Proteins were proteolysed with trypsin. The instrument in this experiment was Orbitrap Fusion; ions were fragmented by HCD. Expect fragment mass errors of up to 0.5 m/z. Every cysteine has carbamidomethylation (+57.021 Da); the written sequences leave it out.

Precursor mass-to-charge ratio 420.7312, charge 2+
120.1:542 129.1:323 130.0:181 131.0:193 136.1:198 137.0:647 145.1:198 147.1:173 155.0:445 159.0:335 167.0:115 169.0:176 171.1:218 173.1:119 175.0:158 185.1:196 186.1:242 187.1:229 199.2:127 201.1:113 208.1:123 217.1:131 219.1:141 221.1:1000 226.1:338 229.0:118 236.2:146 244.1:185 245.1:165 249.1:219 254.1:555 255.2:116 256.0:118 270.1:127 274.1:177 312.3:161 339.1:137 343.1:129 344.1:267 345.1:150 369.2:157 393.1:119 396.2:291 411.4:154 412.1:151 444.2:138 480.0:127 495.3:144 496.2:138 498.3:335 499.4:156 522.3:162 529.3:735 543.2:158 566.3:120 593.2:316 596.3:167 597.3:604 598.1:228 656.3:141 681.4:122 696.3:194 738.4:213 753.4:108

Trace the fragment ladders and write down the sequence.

Charge 2+ and m/z 420.7312 put the neutral mass of the precursor at 839.448 Da.

y series from the C-terminal end, starting value H2O + H+ (19.018):
y(n) 155.0: +136.0 = residues left unassigned
y(n) 254.1: +99.1 = V
y(n) 369.2: +115.1 = D
y(n) 498.3: +129.1 = E
y(n) 597.3: +99.0 = V
y(n) 696.3: +99.0 = V
y(n) 753.4: +57.1 = G
From: last y ion; to: whole peptide (MH+); difference: 87.1 = S

b ions read from the N-terminal end; the starting point is a proton (1.007):
b2 145.1: +144.1 = a mass that would fit G + S
b3 244.1: +99.0 = V
b4 343.1: +99.0 = V

Combined: SGVVEDV[gap 136.0]. These steps give only the mass of each gap.

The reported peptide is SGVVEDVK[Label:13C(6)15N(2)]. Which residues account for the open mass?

K[Label:13C(6)15N(2)] weighs 136.109, for the gap of 136.0.
Its calculated mass is 839.448 Da, and the precursor gives 839.448.

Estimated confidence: confident, 99%
Ions assigned:
  137.0 y(1)-H2O
  145.1 b(2)
  155.0 y(1)
  226.1 b(3)-H2O
  244.1 b(3)
  254.1 y(2)
  343.1 b(4)
  369.2 y(3)
  498.3 y(4)
  597.3 y(5)
  598.1 y(5) M+1
  696.3 y(6)
  753.4 y(7)